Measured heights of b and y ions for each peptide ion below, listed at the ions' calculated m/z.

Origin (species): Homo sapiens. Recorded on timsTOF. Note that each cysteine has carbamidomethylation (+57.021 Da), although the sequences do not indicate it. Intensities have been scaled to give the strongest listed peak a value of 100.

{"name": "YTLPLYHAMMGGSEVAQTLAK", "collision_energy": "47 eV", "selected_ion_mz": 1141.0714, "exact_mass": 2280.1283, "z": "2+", "masses": [751.403,888.461,959.499,1090.539,1221.579,1322.644], "heights": [100,70,58,48,47,77], "assignment": ["b6","b7","b8","b9","b10","y13"]}

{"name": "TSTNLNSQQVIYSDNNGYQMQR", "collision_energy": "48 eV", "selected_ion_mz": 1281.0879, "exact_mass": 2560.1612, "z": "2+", "masses": [562.277,782.361,974.454,1073.522,1125.474,1186.606,1212.506,1349.670], "heights": [77,100,41,30,79,34,74,91], "assignment": ["y4","y6","b9","b10","y9","b11","y10","b12"]}

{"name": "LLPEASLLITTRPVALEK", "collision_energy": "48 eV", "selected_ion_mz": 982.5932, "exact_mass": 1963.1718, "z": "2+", "masses": [453.271,524.308,611.340,656.398,724.424,837.508,1014.594,1440.878], "heights": [100,41,40,43,34,23,52,38], "assignment": ["b4","b5","b6","y6","b7","b8","y9","y13"]}

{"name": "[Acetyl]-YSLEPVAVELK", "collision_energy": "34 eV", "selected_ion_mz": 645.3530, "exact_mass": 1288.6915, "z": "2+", "masses": [293.113,389.239,406.197,488.308,535.240,559.345,632.293,658.413,731.361,755.466,802.398,884.509,901.467,997.593,1084.625], "heights": [100,28,31,22,25,32,22,21,24,66,18,31,22,61,23], "assignment": ["b2","y3","b3","y4","b4","y5","b5","y6","b6","y7","b7","y8","b8","y9","y10"]}

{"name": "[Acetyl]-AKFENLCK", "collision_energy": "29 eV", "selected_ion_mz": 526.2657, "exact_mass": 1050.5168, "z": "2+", "masses": [242.150,307.143,389.218,420.228,518.261,534.270,632.304,663.313,745.388,810.381,905.419,938.476], "heights": [40,100,32,65,61,38,47,58,32,71,39,28], "assignment": ["b2","y2","b3","y3","b4","y4","b5","y5","b6","y6","b7","y7"]}

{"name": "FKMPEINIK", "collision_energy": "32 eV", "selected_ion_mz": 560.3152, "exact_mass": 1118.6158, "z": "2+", "masses": [276.171,374.240,407.211,487.324,504.264,616.366,633.307,713.419,746.391,844.460,972.555,973.518], "heights": [40,46,49,28,59,32,24,44,20,100,36,21], "assignment": ["b2","y3","b3","y4","b4","y5","b5","y6","b6","y7","y8","b8"]}

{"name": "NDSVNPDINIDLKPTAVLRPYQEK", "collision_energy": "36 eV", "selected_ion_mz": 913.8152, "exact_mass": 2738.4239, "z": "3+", "masses": [230.077,317.109,416.178,530.221,627.273,742.300,855.384,960.507,969.427,1057.086,1105.613,1162.634,1197.538,1212.168,1301.721,1310.622], "heights": [50,42,35,32,60,72,50,37,47,41,100,44,37,47,38,23], "assignment": ["b2","b3","b4","b5","b6","b7","b8","b18++","b9","y18++","y19++","y20++","b11","y21++","y11","b12"]}

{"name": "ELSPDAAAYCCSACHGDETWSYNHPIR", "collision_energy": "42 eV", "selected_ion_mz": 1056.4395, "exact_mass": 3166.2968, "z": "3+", "masses": [330.166,613.283,636.358,651.815,684.320,886.453,1173.580,1206.981,1242.499,1278.018,1371.050,1417.650,1419.576], "heights": [91,23,29,100,41,66,29,44,41,52,90,36,67], "assignment": ["b3","b6","y5","y10++","b7","y7","y9","y19++","y20++","y21++","y23++","y11","y24++"]}

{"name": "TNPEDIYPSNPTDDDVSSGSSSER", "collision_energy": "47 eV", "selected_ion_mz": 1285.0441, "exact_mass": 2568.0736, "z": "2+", "masses": [670.304,709.311,796.343,833.368,1017.452,1125.465], "heights": [100,31,35,28,45,36], "assignment": ["b6","y7","y8","b7","b9","y11"]}

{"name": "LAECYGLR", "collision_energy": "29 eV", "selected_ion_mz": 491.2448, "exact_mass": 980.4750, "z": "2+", "masses": [288.203,345.224,474.202,508.288,668.318,797.361,807.371,868.398], "heights": [37,34,43,23,98,100,11,89], "assignment": ["y2","y3","b4","y4","y5","y6","b7","y7"]}

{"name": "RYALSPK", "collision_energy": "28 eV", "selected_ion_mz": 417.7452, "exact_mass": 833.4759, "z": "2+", "masses": [244.166,331.198,391.209,444.282,504.293,515.319,591.325,678.382,688.378], "heights": [15,3,11,5,30,12,100,6,9], "assignment": ["y2","y3","b3","y4","b4","y5","b5","y6","b6"]}